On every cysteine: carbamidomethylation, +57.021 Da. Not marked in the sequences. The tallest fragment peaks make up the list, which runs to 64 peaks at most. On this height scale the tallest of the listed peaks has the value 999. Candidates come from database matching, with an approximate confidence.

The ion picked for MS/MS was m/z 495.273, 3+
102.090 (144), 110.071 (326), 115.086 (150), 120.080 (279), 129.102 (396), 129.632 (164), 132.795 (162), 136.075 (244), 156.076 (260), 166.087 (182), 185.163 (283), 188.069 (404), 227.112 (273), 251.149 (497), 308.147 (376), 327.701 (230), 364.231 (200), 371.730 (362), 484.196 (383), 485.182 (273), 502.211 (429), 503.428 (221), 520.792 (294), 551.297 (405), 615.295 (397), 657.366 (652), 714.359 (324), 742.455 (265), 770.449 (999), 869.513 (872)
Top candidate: VNRLSSLVIQM(+15.99)AH
Confidence: confident
Alternative assignments: none in contention
Modifications: oxidation on M11 | Calculated mass: 1482.7977 Da | Backbone bonds with an ion: 6 of 12 | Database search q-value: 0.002 | Source protein: A-kinase anchor protein 4 (AKAP4, Q5JQC9) | Location: 221-233 | Species: Homo sapiens | Measured neutral mass: 1482.797 Da | Specificity: one end was not made by the enzyme | Stretches of unproven order: V1-S6, Q10-M11
Matched peaks: 156.076: y1 +H; 227.112: y2 +A; 502.211: y4 +QM(+15.99); 615.295: y5 +I; 308.147: y5++; 714.359: y6 +V; 657.366: b6; 770.449: b7 +L; 869.513: b8 +V; 484.196: y4-H2O; 485.182: y4-NH3; 742.455: a7; 110.071: Imm-H

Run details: In terms of species, the sample is from Homo sapiens. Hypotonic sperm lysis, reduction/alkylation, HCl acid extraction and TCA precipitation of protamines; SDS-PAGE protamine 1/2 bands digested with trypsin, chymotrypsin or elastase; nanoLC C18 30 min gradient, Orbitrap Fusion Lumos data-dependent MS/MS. Sample details: material: sperm; extract: acid-extracted protamines, gel bands of protamine 1 and 2. Enzymatic digestion was performed using chymotrypsin. Instrument = Orbitrap Fusion Lumos.